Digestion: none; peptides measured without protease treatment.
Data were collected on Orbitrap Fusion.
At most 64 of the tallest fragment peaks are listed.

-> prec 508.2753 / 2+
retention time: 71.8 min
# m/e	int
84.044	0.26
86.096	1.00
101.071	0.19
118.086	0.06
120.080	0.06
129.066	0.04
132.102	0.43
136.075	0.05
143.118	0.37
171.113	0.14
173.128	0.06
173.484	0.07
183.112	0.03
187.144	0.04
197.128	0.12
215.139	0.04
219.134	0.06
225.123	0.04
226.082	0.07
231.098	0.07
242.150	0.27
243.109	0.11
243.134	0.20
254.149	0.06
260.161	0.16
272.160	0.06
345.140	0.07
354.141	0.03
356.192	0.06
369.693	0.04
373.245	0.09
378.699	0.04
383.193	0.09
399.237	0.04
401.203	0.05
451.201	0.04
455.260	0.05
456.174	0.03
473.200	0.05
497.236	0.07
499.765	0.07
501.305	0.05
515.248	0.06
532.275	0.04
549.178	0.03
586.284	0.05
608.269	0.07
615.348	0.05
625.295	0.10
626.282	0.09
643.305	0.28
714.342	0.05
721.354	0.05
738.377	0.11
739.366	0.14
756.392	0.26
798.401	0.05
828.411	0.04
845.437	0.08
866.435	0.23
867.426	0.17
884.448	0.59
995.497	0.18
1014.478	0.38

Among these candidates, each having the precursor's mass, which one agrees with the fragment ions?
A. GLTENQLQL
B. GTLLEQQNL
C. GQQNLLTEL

Choice A, GLTENQLQL. b and y ions matched: 13 for A, 3 for B and 2 for C.

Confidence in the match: very strong
Ions assigned: 84.044 = E-H2O immonium, 86.096 = L/I immonium, 101.071 = Q immonium, 132.102 = y1, 143.118 = a2, 171.113 = b2, 187.144 = int LT-CO, 197.128 = int LT-H2O, 215.139 = int LT, 231.098 = int TE, 242.150 = y2-H2O, 243.109 = int NQ, 243.134 = y2-NH3, 254.149 = b3-H2O, 260.161 = y2, 272.160 = b3, 345.140 = int TEN, 356.192 = int NQL, 373.245 = y3, 383.193 = b4-H2O, 401.203 = b4, 473.200 = int TENQ, 497.236 = b5-H2O, 499.765 = parent-NH3²⁺, 501.305 = y4, 515.248 = b5, 615.348 = y5, 625.295 = b6-H2O, 626.282 = b6-NH3, 643.305 = b6, 738.377 = b7-H2O, 739.366 = b7-NH3, 756.392 = b7, 828.411 = y7-NH3, 845.437 = y7, 866.435 = b8-H2O, 867.426 = b8-NH3, 884.448 = b8